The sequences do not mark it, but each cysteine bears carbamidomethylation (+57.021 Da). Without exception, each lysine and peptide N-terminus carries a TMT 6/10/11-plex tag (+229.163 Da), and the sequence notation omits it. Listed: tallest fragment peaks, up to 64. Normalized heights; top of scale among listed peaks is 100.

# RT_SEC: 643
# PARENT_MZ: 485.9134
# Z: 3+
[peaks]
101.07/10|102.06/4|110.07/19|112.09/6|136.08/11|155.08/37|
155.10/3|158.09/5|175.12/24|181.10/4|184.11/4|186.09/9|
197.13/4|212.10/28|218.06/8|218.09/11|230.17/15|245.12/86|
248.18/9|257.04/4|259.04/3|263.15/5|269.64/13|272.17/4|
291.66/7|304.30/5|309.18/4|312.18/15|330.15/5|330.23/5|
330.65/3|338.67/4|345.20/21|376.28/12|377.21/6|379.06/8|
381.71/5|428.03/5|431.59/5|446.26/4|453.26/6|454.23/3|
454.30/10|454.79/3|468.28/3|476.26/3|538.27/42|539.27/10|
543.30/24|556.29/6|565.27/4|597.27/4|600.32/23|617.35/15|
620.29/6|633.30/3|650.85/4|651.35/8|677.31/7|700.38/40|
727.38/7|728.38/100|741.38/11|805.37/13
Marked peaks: 538.27: y4; 175.12: y1; 110.07: imm. H; 230.17: intact tag; 312.18: y2; 805.37: b5; 269.64: y4²⁺; 741.38: b5-CH4SO; 101.07: imm. Q; 651.35: y5; 677.31: b4; 620.29: b3; 377.21: b1; 112.09: imm. R-NH3; 556.29: b3-CH4SO; 158.09: y1-NH3; 102.06: imm. E
ID: M[+15.9949]QDGQLPEHR
Probability: 99%
Mods: oxidation on M1; Formula: C57[13C]4H99N18[15N]O20S; Calculated monoisotopic mass: 1454.7139 Da; Intensity explained: 26%; Bond coverage: 7 of 9; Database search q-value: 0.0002; Source protein: Periplakin (Ppl, A6K4P2); Protein positions: 59-68; Protein's organism: Rattus norvegicus; Neutral mass: 1454.718 Da; Residues the ladder does not order: Q2-D3, P7-E8

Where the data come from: In terms of species, the sample is from Rattus norvegicus. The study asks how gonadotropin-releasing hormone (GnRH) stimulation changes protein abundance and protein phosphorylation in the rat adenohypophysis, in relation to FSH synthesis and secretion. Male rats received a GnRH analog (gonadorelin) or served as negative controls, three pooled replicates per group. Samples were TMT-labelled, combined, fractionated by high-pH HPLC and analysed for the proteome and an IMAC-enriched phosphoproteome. Experimental condition: material: adenohypophysis; multiplexed conditions: negative control and GnRH (gonadorelin) treated. Digestion enzyme: trypsin. MS2 spectra: HCD, acquired on Q Exactive HF.